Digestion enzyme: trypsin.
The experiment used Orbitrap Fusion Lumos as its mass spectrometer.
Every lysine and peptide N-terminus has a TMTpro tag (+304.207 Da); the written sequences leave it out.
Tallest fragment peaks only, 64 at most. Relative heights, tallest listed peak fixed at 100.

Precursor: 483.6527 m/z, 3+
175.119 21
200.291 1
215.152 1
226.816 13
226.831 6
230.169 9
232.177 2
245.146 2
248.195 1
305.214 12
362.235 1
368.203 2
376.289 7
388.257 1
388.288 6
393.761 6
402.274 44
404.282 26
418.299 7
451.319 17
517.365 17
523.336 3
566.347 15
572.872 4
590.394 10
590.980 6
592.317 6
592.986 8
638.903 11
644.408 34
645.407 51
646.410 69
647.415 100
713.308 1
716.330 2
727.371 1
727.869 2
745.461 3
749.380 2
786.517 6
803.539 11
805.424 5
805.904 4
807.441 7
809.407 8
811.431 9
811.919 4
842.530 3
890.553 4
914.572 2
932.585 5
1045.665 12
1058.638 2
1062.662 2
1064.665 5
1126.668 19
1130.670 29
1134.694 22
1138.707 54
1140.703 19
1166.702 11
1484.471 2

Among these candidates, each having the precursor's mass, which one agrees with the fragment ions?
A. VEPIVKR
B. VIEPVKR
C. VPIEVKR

B fits best.

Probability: 99%
Interpreted peaks:
175.119: y1
305.214: tag ion
376.289: a1
393.761: y4-NH3^2
402.274: y4^2
404.282: b1
517.365: b2
523.336: y6^2
590.394: y2-NH3
646.410: b3
786.517: y4-NH3
803.539: y4
842.530: b5
914.572: y5-H2O
932.585: y5
1045.665: y6